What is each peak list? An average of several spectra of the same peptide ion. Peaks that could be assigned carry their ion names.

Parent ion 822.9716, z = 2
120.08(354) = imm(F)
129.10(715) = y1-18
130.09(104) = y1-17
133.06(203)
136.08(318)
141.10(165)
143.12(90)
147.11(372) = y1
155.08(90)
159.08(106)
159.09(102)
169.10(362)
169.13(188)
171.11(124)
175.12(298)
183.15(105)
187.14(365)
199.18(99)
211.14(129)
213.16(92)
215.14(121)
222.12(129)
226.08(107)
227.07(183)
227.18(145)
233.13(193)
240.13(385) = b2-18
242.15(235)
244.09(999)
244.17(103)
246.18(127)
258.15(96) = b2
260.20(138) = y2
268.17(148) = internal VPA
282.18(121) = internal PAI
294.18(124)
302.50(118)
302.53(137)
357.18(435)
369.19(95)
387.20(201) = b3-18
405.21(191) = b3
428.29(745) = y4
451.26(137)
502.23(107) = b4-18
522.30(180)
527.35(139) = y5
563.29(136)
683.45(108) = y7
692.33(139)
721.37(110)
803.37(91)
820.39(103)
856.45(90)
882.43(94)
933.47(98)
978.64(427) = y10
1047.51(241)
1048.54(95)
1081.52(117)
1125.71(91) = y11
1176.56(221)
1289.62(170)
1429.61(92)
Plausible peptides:
1. EKFDFPVVGVVPAIK (high)
Modified residues: none; Theoretical neutral mass: 1643.9287 Da; Bond coverage: 9 of 14; From protein: Glutamate racemase (murI, P22634); Organism: Escherichia coli; Residues whose order the peaks leave open: E1-K2, P6-V8, G9-V10, P12-A13

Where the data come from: In terms of species, the sample is from Escherichia coli. MS/MS fragmentation: HCD.